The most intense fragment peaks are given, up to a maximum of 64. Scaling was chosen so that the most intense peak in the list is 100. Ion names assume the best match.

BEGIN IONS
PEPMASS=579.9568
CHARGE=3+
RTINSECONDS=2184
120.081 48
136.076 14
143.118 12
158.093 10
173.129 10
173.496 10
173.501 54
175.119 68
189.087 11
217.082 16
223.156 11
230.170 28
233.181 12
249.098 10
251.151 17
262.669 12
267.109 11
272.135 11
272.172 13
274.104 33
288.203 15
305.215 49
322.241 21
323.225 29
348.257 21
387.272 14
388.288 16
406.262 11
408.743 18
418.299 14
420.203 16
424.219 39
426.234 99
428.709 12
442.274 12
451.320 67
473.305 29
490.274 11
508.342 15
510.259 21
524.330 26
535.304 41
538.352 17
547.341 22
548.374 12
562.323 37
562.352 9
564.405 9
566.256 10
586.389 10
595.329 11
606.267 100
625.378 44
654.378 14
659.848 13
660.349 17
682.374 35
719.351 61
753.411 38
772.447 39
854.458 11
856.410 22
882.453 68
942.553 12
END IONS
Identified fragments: 175.119 y1 | 420.203 y3 | 606.267 y5 | 719.351 y6 | 856.410 y7 | 428.709 y7²⁺ | 406.262 b1 | 535.304 b2 | 682.374 b3 | 753.411 b4 | 882.453 b5 | 510.259 b6²⁺ | 158.093 y1-NH3 | 272.135 y2-NH3 | 654.378 a3 | 854.458 a5 | 120.081 immonium F | 305.215 intact tag
Peptide matches:
* [TMTpro]-TEFAEHLGEMNR [confident]
Chemical formula: C68[13C]7H117N19[15N]2O24S | Share of listed intensity explained: 39% | Bonds covered: 9 of 11 | Measured neutral mass: 1736.849 Da | Residues whose order the peaks leave open: G8-E9, M10-N11

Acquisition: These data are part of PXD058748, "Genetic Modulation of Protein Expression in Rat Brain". Taxon: Rattus norvegicus. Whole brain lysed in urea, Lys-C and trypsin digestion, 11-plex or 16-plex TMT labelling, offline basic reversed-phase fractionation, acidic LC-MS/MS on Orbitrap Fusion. The sample: material: whole brain. Protease: trypsin. Run on Orbitrap Fusion, fragmented with HCD.